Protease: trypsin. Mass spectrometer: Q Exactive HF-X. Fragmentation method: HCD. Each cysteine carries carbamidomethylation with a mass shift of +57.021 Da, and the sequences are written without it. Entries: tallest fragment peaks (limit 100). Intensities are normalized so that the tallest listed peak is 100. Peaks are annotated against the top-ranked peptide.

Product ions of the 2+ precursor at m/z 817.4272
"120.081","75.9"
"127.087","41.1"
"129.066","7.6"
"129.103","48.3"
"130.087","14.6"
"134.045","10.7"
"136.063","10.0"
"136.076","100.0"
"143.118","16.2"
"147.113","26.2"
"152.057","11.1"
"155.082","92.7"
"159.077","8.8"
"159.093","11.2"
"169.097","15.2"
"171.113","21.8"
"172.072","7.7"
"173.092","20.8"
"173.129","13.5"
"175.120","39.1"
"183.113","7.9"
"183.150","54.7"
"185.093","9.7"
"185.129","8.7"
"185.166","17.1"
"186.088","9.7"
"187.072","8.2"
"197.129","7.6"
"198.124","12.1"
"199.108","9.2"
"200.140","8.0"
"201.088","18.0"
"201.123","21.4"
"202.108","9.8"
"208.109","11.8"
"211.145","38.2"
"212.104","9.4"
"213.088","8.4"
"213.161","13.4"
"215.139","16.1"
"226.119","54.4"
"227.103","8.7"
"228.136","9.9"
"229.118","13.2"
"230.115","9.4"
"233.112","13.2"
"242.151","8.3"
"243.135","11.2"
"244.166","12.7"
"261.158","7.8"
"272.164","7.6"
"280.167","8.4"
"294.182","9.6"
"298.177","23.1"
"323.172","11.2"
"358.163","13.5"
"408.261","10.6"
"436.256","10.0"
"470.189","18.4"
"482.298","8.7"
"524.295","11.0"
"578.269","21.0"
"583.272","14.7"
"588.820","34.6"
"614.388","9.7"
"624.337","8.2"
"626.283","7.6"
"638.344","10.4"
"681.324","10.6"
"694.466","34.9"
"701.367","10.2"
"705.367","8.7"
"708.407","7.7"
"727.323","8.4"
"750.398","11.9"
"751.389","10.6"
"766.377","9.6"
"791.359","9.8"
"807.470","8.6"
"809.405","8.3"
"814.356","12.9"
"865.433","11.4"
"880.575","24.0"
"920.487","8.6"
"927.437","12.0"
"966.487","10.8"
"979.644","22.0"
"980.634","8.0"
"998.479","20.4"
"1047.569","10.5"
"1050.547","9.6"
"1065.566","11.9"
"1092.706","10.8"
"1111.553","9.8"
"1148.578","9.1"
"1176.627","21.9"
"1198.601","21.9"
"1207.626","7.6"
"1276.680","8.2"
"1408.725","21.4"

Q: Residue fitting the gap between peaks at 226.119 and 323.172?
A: For a gap of 97.053, the match is proline (P), with residue mass 97.053.

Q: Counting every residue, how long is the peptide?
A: 16 residues in total.

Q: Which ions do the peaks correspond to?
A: a2 127.09, y1 134.05, b2 155.08, a3 198.12, b3-H2O 208.11, b3 226.12, y2 233.11, int(PLS-H2O) 280.17, int(PLS) 298.18, b4 323.17, int(VEE) 358.16, a5 408.26, b5 436.26, int(PLSLA) 482.30, b14 2+ 701.37, y6 727.32, y7 814.36, y8 927.44, y9 998.48, y10 1111.55, y11 1198.60, y13 1408.73

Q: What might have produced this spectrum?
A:
- GPAPLSLALSHVEEVD 0.99

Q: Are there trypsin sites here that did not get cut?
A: Zero.

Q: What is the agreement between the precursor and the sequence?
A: The m/z calculates to 817.4252, so the error is +2.4 ppm.